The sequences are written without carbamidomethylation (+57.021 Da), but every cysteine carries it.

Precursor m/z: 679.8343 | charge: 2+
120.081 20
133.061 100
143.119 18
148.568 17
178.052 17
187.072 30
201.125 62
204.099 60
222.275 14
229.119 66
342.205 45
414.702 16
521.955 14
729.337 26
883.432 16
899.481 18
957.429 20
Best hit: DLIADSNPMVVAN [99%]
Modified residues: none | Calculated monoisotopic mass: 1357.6548 Da | Mass error: -0.5 ppm | Intensity explained: 73% | Bonds covered: 6 of 12 | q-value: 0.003 | Source protein: AP-2 complex subunit beta (AP2B1, P63010) | Taxon: Homo sapiens
Interpreted peaks:
m/z 133.061: y1+ +N
m/z 204.099: y2+ +A
m/z 229.119: b2+ +DL
m/z 342.205: b3+ +I
m/z 729.337: b7+
m/z 957.429: b9+ +PM
m/z 187.072: y2-NH3+
m/z 201.125: a2+

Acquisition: The sample originates from Homo sapiens. Digestion enzyme: trypsin. MS/MS acquired on LTQ Orbitrap Elite. The peak lists were processed by MaxQuant, which moves fragments of known charge to their 1+ m/z.